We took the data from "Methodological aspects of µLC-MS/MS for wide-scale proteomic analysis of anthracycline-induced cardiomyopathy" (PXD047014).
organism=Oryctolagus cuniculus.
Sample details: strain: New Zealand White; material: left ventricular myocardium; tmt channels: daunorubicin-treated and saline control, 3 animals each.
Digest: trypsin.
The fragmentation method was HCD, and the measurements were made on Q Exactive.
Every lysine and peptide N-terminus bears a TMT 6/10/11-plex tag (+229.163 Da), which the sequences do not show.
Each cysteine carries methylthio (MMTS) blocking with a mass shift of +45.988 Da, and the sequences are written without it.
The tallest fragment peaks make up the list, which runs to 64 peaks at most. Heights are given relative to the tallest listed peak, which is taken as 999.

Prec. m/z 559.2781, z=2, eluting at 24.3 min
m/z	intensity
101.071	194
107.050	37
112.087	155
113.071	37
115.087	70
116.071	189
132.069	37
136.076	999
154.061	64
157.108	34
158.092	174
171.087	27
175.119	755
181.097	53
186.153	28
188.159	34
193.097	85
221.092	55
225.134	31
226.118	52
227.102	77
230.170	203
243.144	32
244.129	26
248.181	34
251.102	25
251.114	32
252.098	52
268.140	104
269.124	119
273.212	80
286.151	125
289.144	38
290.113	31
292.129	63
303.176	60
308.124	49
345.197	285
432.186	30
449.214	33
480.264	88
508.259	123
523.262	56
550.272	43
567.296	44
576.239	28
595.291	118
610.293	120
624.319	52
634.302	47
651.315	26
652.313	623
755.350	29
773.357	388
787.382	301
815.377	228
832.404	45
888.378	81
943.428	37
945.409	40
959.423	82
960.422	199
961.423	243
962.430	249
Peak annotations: 175.12 [y1], 303.18 [y2], 523.26 [y4], 610.29 [y5], 773.36 [y6], 345.20 [b1], 508.26 [b2], 595.29 [b3], 652.31 [b4], 815.38 [b5], 943.43 [b6], 157.11 [y1-H2O], 158.09 [y1-NH3], 286.15 [y2-NH3], 449.21 [y3-NH3], 755.35 [y6-H2O], 634.30 [b4-H2O], 480.26 [a2], 567.30 [a3], 624.32 [a4], 787.38 [a5], 550.27 [prec-H2O²⁺], 193.10 [internal-GY-CO], 221.09 [internal-GY], 251.10 [internal-YS], 290.11 [internal-YSG-H2O], 292.13 [internal-YQ], 308.12 [internal-YSG], 101.07 [imm. Q], 112.09 [imm. R-NH3], 136.08 [imm. Y], 230.17 [whole tag]
Interpretation: DYSGYQR
Confidence: firm, 99%
Competing matches: none found
Modified residues: only the fixed ones; Formula: C46[13C]4H73N12[15N]O16; Theoretical neutral mass: 1116.5403 Da; Intensity explained: 71%; Bonds covered: 6 of 6; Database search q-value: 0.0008